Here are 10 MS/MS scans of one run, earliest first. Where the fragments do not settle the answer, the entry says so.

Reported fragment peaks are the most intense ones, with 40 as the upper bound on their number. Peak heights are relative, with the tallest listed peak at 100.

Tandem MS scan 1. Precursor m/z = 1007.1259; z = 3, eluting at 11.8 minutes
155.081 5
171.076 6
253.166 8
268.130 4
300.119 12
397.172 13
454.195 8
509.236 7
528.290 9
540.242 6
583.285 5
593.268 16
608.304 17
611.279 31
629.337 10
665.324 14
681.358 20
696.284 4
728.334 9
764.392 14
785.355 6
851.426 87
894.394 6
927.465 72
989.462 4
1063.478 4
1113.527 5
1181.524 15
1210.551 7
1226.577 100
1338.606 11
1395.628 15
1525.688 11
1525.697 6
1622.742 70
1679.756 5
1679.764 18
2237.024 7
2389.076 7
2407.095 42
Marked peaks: 155.081 (b2), 268.130 (b3), 300.119 (internal GEP[Oxidation]), 528.290 (y6), 629.337 (y7), 927.465 (y10), 1113.527 (y12), 1226.577 (y13)
Potential peptides:
#1 GPP[Oxidation]GAVGAP[Oxidation]GP[Oxidation]QGFQGP[Oxidation]AGEP[Oxidation]GEP[Oxidation]GQTGPAGAR, 20%
#2 GP[Oxidation]P[Oxidation]GAVGAP[Oxidation]GP[Oxidation]QGFQGPAGEP[Oxidation]GEP[Oxidation]GQTGPAGAR, 5%
#3 GP[Oxidation]P[Oxidation]GAVGAP[Oxidation]GPQGFQGP[Oxidation]AGEP[Oxidation]GEP[Oxidation]GQTGPAGAR, 5%
Positional isomers that this scan does not fully resolve.

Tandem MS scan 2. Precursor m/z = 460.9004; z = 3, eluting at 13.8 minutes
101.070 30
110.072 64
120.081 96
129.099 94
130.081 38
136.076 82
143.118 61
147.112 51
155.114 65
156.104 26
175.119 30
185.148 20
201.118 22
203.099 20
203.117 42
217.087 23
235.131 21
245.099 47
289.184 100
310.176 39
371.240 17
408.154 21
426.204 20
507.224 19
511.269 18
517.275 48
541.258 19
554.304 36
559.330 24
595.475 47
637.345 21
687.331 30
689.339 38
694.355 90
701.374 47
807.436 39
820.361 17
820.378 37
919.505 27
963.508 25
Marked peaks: 110.072 (immonium H), 120.081 (immonium F), 136.076 (immonium Y), 147.112 (y1), 507.224 (internal PM[Oxidation]YV), 554.304 (y5), 701.374 (y6), 963.508 (y8)
Potential peptides:
#1 TAPM[Oxidation]YVFGVNHK picked at isotope +1, 60%
#2 TAP[Oxidation]MYVFGVNHK picked at isotope +1, 10%
Positional isomers that this scan does not fully resolve.

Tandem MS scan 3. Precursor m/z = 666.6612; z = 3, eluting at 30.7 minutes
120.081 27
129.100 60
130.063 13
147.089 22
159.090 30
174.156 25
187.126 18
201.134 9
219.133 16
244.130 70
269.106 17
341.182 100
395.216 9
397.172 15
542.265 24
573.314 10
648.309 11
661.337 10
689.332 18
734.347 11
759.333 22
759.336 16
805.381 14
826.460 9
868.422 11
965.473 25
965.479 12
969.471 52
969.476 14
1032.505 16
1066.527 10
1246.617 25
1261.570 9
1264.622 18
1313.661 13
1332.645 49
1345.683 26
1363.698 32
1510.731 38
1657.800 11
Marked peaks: no assignments
Potential peptides: none found

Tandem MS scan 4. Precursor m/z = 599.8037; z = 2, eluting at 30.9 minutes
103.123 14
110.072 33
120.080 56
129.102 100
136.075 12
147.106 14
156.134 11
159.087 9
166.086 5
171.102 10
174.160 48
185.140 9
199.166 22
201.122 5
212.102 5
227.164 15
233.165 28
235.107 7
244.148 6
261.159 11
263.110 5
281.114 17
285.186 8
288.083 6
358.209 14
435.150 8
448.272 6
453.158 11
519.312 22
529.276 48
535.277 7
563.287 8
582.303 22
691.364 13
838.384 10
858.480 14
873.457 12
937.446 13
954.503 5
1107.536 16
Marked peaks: 120.080 (immonium F), 129.102 (y1-H2O), 233.165 (a2), 261.159 (b2), 358.209 (y3), 838.384 (y7), 873.457 (b8-CH4SO), 937.446 (b8)
Potential peptides:
#1 FIVGM[Oxidation]EFPNK picked at isotope +1, 65%

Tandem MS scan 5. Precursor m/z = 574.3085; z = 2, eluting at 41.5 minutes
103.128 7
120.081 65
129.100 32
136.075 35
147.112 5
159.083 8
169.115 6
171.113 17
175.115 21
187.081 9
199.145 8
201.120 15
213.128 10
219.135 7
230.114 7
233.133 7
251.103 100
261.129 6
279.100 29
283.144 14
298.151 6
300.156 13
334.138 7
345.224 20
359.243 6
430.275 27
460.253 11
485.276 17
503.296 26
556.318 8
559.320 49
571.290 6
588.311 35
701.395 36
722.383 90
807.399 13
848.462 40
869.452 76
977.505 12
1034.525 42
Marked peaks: 120.081 (immonium F), 171.113 (b2), 300.156 (b3), 334.138 (internal GEF), 345.224 (y3), 460.253 (y4), 588.311 (y5), 701.395 (y6), 848.462 (y7), 977.505 (y8), 1034.525 (y9)
Potential peptides:
#1 LGEFLQN[Deamidated]GLR, 99%
Precursor error: -0.8 ppm
Order not shown by the fragments: G8-R10

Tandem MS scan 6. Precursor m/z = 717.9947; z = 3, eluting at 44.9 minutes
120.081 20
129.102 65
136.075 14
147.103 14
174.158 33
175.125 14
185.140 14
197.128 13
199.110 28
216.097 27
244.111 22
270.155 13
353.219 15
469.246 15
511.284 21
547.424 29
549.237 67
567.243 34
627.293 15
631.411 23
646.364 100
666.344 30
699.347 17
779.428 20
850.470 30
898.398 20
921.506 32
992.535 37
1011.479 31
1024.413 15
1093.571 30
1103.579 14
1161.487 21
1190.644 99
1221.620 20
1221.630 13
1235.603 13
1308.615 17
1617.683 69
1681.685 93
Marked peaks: 120.081 (immonium F), 129.102 (a2), 353.219 (b4-H2O), 1024.413 (y8), 1161.487 (y9), 1617.683 (y13-CH4SO), 1681.685 (y13)
Potential peptides:
#1 GVITVPEFM[Oxidation]HDEDDFEVR picked at isotope +1, 45%
#2 GVITVP[Oxidation]EFMHDEDDFEVR picked at isotope +1, 10%
Positional isomers that this scan does not fully resolve.

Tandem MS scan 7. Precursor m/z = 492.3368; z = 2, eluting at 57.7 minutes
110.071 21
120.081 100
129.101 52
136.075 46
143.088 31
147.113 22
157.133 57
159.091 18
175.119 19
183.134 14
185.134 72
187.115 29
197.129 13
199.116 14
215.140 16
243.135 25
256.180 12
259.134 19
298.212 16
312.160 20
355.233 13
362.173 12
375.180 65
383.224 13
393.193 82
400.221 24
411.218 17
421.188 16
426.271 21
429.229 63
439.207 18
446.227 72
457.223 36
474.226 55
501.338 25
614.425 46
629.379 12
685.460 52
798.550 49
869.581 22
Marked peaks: 129.101 (y1-H2O), 147.113 (y1), 157.133 (a2), 298.212 (b3), 355.233 (internal LALG), 501.338 (y5), 614.425 (y6), 685.460 (y7), 798.550 (y8), 869.581 (y9)
Potential peptides:
#1 LALALGALIK picked at isotope +1, 99%
Order not shown by the fragments: G6-I9

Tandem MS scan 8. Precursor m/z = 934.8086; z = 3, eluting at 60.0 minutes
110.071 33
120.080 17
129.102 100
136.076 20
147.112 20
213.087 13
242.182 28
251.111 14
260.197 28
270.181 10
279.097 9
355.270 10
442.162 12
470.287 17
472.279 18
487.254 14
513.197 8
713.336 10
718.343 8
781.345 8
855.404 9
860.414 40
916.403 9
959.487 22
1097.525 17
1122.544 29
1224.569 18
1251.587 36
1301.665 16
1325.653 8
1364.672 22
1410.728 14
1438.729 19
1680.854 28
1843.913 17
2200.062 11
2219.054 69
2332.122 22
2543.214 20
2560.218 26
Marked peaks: 110.071 (immonium H), 120.080 (immonium F), 129.102 (y1-H2O), 136.076 (immonium Y), 147.112 (y1), 213.087 (internal PD), 260.197 (y2), 355.270 (b3), 472.279 (y4), 860.414 (y8), 959.487 (y9), 1122.544 (y10), 1224.569 (y22++), 1251.587 (y11), 1301.665 (b12), 1364.672 (y12), 1410.728 (a13), 1438.729 (b13), 1680.854 (b15), 1843.913 (b16), 2219.054 (y20), 2543.214 (b23)
Potential peptides:
#1 IKLDNPSGSLEFHLEYVFN[Ammonia-loss]GSPDIK, 70%

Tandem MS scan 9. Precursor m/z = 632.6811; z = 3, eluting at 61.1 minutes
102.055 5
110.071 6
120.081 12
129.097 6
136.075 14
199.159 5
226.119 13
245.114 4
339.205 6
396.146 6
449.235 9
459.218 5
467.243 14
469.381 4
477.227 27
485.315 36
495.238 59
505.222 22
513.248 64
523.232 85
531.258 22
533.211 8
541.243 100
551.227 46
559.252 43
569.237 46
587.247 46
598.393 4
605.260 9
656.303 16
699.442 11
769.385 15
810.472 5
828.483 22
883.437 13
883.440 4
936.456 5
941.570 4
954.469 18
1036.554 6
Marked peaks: 102.055 (a1), 110.071 (immonium H), 120.081 (immonium F), 339.205 (internal IPQ), 396.146 (b3), 485.315 (y4), 598.393 (y5), 656.303 (b5), 699.442 (y6), 769.385 (b6), 810.472 (y7-H2O), 828.483 (y7), 883.437 (b7), 936.456 (b8-H2O), 941.570 (y8), 954.469 (b8)
Potential peptides:
#1 EHEFLLNAIETIPQIK picked at isotope +1, 99%
Order not shown by the fragments: E1-E3, F4-L5, P13-K16

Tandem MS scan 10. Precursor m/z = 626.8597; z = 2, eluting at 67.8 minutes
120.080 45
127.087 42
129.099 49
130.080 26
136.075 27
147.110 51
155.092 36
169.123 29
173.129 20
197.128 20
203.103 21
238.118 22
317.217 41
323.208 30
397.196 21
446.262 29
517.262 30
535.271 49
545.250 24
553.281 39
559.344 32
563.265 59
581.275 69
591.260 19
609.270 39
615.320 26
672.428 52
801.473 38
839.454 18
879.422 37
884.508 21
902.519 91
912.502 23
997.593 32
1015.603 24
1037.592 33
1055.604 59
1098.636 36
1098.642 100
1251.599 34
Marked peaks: 127.087 (a2), 147.110 (y1), 238.118 (b3), 317.217 (y3), 446.262 (y4), 559.344 (y5), 672.428 (y6), 801.473 (y7), 884.508 (y8-H2O), 902.519 (y8), 997.593 (y9-H2O), 1015.603 (y9), 1098.642 (y10)
Potential peptides:
#1 GPT[Dehydrated]LTEILEGLK, 45%
#2 GPT[Dehydrated]LTELLEGLK, 45%
These differ only by I and L, which have the same mass.

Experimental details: Digestion enzyme: trypsin.